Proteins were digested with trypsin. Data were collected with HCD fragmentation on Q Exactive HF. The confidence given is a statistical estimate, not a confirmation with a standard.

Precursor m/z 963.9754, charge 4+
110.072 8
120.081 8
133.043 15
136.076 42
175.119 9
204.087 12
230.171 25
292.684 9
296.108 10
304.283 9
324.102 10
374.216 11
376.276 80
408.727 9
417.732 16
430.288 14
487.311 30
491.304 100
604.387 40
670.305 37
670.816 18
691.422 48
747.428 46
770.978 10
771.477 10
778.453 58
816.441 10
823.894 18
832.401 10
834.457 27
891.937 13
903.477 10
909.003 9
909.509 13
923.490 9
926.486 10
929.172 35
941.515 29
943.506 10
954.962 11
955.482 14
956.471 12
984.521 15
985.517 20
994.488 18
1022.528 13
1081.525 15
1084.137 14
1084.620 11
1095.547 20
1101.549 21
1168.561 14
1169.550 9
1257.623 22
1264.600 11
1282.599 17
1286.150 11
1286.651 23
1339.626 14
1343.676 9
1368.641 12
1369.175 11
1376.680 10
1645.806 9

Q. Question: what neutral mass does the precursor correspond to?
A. 3851.872 Da, found by subtracting 1.00728 from the m/z and multiplying the difference by 4.

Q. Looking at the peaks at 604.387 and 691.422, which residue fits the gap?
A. They sit 87.035 apart, and that matches serine (S) (residue mass 87.032).

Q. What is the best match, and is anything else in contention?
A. (tmt)-SLGPYSC(cam)SSNGPNLFFIHGPNLYC(cam)YSSIDK(tmt), probability 99%

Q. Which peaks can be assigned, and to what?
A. 110.07 [immonium H], 120.08 [immonium F], 133.04 [immonium C(cam)], 136.08 [immonium Y], 230.17 [whole tag], 296.11 [internal YC(cam)-CO], 324.10 [internal YC(cam)], 376.28 [y1], 430.29 [b2], 487.31 [b3], 491.30 [y2], 604.39 [y3], 691.42 [y4], 747.43 [b5], 778.45 [y5], 816.44 [b6-H2O], 834.46 [b6], 891.94 [y13^2], 923.49 [y6-H2O], 941.52 [y6], 994.49 [b7], 1081.53 [b8], 1095.55 [y16^2], 1101.55 [y7], 1168.56 [b9], 1257.62 [y19^2], 1264.60 [y8], 1282.60 [b10], 1286.15 [y20^2], 1286.65 [b22-NH3^2], 1339.63 [b11], 1376.68 [b23^2], 1645.81 [y12]

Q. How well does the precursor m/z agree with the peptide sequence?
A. Compared with the calculated m/z (963.9746), the error amounts to +0.8 ppm.

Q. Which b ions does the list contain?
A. b2, b3, b5, b6, b7, b8, b9, b10, b11 and b23.